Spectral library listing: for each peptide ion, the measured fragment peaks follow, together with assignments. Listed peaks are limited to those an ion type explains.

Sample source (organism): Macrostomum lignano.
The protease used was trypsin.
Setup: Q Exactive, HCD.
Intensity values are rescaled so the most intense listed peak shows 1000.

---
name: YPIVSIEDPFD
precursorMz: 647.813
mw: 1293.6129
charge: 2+
mz: [102.055,120.081,134.045,136.076,173.129,183.149,185.093,187.107,201.124,211.145,213.087,217.134,227.066,233.129,245.077,245.129,261.124,281.113,310.213,356.196,358.160,360.155,374.208,378.166,397.245,445.191,445.281,473.276,542.299,560.309,639.371,645.395,655.383,673.392,802.436,917.461]
intensity: [37,1000,50,181,46,137,73,23,56,152,46,277,49,118,42,126,153,129,164,26,22,52,182,153,59,34,87,165,49,67,28,37,49,41,43,196]
annotation: ["imm. E","imm. F","y1","imm. Y","internal SI-CO","internal PI-CO","internal DP-CO","internal VS","internal SI","internal PI","internal DP","internal PF-CO","internal ED-H2O","a2","internal ED","internal PF","b2","y2","internal PIV","b3-H2O","internal IED","y3-H2O","b3","y3","internal PIVS","internal SIED","a4","b4","b5-H2O","b5","internal PIVSIE","a6","b6-H2O","b6","b7","b8"]
Probability correct: 99%

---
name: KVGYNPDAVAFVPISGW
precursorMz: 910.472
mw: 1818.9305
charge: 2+
mz: [120.081,136.076,143.118,159.092,171.113,197.129,201.124,205.098,211.145,213.088,219.113,244.108,262.119,280.165,284.124,298.176,318.181,331.139,349.151,355.198,383.192,398.167,448.253,454.229,462.234,472.744,508.264,541.276,545.273,559.288,562.298,601.298,658.354,845.413,944.482,1015.524,1162.591,1233.656,1261.658]
intensity: [475,92,46,235,70,73,95,791,629,51,67,44,331,118,90,508,48,52,454,217,82,47,42,55,53,46,40,75,104,1000,99,72,49,76,129,145,155,56,206]
annotation: ["imm. F","imm. Y","internal AV-CO","imm. W","internal AV","internal VP","internal IS","y1","b2-NH3","internal PD","internal AF","y2-H2O","y2","internal PIS-H2O","internal PDA","internal PIS","internal VAF","y3-H2O","y3","internal PISG","internal PDAV","internal NPDA","b4","internal PDAVA","y4","b9(2+)","b10(2+)","y5-H2O","b5-NH3","y5","b5","internal PDAVAF","y6","b8","b9","b10","b11","a12","b12"]
Probability correct: 99%

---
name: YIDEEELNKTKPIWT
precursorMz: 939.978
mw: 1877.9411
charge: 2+
mz: [136.076,159.092,183.149,211.145,217.083,229.118,230.149,241.082,243.146,245.077,249.160,259.093,277.155,288.135,306.145,339.237,344.191,356.229,358.160,358.243,372.176,374.119,388.134,392.182,397.224,457.275,472.287,493.227,503.163,516.282,521.225,525.317,626.361,632.254,644.377,650.264,779.308,873.522,987.564,1100.641,1235.583]
intensity: [910,267,242,203,61,78,39,45,89,170,1000,106,190,55,419,39,34,50,43,42,39,157,35,238,120,45,42,41,128,205,70,46,43,35,73,39,79,51,67,35,63]
annotation: ["imm. Y","imm. W","internal PI-CO","internal PI","internal DE-CO","internal ID","internal KT","internal EE-H2O","internal NK","internal DE","a2","internal EE","b2","y2-H2O","y2","internal KPI","internal NKT","internal LNK","internal IDE","internal KTK","internal EEL","internal DEE","internal EEE","b3","internal PIW","internal LNKT","internal NKTK","a4","internal DEEE","y4","b4","internal KPIW","y5-H2O","b5-H2O","y5","b5","b6","y7","y8","y9","b10"]
Probability correct: 99%